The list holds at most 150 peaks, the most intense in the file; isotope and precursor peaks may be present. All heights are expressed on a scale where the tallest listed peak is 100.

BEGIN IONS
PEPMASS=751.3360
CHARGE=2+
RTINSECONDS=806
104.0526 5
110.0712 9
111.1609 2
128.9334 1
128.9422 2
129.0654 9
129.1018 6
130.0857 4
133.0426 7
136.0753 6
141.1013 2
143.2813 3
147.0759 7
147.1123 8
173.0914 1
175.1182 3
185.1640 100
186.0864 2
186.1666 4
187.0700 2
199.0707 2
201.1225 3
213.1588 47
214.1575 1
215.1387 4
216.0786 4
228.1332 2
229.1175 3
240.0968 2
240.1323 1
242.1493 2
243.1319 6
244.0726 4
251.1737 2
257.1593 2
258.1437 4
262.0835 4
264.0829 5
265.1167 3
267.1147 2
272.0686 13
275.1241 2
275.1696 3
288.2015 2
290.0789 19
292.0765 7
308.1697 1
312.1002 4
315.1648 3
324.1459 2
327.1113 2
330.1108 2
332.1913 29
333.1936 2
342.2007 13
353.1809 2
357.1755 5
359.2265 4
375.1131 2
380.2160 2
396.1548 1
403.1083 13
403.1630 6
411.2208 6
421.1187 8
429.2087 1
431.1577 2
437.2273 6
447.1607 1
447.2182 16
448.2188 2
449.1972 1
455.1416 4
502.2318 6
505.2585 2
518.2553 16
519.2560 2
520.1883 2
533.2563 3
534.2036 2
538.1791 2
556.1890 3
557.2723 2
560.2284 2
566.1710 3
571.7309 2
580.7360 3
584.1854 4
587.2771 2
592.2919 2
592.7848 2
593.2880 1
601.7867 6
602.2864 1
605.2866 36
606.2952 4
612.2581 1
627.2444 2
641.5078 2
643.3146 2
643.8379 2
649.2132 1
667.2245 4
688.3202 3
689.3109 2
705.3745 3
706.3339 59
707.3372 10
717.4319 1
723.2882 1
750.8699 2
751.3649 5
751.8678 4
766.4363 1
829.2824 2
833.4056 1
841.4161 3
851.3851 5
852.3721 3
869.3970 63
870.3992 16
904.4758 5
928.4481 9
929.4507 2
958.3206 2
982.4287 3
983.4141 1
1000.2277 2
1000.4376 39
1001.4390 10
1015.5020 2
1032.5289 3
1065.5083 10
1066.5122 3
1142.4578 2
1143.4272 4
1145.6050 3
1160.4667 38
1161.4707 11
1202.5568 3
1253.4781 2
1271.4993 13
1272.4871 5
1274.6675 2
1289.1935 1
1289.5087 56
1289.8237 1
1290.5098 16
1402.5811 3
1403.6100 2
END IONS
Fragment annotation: y1 (147.1123); y2 (275.1696); y3 (332.1913); y4 (447.2182); y5 (518.2553); y6 (605.2866); y7 (706.3339); y8 (869.3970); y9 (1000.4376); y10 (1160.4667); y10++ (580.7360); y11 (1289.5087); y12 (1402.5811); b2 (213.1588); b3 (342.2007); b4 (502.2318); y1-H2O (129.1018); y1-NH3 (130.0857); y2-H2O (257.1593); y2-NH3 (258.1437); y3-NH3 (315.1648); y4-H2O (429.2087); y6-H2O (587.2771); y7-H2O (688.3202); y7-NH3 (689.3109); y8-H2O (851.3851); y8-NH3 (852.3721); y9-H2O (982.4287); y9-NH3 (983.4141); y10-H2O (1142.4578); y10-H2O++ (571.7309); y11-H2O (1271.4993); y11-NH3 (1272.4871); a2 (185.1640); internal-GQ (186.0864); internal-AD (187.0700); internal-IE-CO (215.1387); internal-IE (243.1319); internal-EC(+57.02)-CO (262.0835); internal-C(+57.02)M-CO (264.0829); internal-YT (265.1167); internal-EC(+57.02)-H2O (272.0686); internal-EC(+57.02) (290.0789); internal-C(+57.02)M (292.0765); internal-MYT (396.1548); internal-EC(+57.02)M-H2O (403.1083); internal-IEC(+57.02) (403.1630); internal-EC(+57.02)M (421.1187); internal-C(+57.02)MY (455.1416); internal-IEC(+57.02)M (534.2036); internal-C(+57.02)MYT (556.1890); internal-EC(+57.02)MY (584.1854); Imm-M (104.0526); Imm-C(cam) (133.0426); Imm-Y (136.0753); a2 M+1 (186.1666); y3 M+1 (333.1936); y4 M+1 (448.2188); y5 M+1 (519.2560); y6 M+1 (606.2952); y7 M+1 (707.3372); y8 M+1 (870.3992); y9 M+1 (1001.4390); y10 M+1 (1161.4707); y11 M+1 (1290.5098)
Assignment: VIEC(+57.02)MYTSADGQK
Certainty: 99%
Theoretical neutral mass: 1500.6589 Da; Matched intensity: 77%; Neutral mass: 1500.657 Da
Probably mixed in: VEQLQAQLSTQEK, charge 2, m/z 751.40; its peaks: b2 (229.1175); b3 (357.1755); y4 (505.2585); y5 (592.2919); y6 (705.3745); y8 (904.4758); y9 (1032.5289); y10 (1145.6050)

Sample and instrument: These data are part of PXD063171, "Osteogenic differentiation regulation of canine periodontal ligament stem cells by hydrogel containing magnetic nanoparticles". Sampled organism(s): Canis lupus lupus. Sample details: material: periodontal ligament stem cells. Protein digestion was performed with trypsin. Instrument of acquisition: Q Exactive.